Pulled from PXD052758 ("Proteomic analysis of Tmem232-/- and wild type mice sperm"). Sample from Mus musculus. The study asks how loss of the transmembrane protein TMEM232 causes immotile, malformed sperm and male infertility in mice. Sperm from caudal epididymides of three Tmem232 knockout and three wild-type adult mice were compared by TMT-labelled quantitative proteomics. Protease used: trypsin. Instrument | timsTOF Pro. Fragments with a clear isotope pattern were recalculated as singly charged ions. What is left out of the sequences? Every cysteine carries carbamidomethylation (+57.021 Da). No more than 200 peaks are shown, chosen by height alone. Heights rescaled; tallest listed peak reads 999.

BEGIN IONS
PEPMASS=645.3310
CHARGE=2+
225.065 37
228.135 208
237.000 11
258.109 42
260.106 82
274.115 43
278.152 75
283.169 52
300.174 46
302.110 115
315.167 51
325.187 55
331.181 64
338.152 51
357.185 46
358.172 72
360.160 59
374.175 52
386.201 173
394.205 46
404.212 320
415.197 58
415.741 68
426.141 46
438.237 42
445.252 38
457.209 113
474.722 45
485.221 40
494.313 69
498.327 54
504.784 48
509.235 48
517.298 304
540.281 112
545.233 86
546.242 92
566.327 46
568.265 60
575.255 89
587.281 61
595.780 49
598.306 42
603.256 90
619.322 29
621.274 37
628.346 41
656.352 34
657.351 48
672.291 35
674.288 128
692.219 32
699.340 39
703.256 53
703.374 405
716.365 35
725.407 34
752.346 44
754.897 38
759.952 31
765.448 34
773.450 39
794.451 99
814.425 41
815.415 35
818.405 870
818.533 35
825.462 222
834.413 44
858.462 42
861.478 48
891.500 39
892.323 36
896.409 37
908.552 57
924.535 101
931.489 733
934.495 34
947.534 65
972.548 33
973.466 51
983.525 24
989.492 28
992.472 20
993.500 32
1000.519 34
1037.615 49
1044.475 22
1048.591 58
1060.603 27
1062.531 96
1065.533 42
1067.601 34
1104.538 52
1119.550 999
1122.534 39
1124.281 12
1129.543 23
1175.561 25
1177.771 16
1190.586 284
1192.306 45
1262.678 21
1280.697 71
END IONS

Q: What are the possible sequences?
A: VAGMLDWLQEK, 99%

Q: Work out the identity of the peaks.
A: y9 at 1119.550, y6 at 818.405, y7 at 931.489, y5 at 703.374, y3 at 404.212, y4 at 517.298, y10 at 1190.586, b3 at 228.135, y3-H2O at 386.201, y8 at 1062.531, MLDW internal at 546.242, AGM internal at 260.106, b6 at 587.281, MLD internal at 360.160, LDW internal at 415.197, QE internal at 258.109

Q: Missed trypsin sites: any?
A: It has none.

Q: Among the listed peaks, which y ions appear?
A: y3, y4, y5, y6, y7, y8, y9 and y10.

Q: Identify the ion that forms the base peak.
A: The peak at m/z 1119.550 is assigned to y9, which represents the last 9 residues (GMLDWLQEK), charge 1+.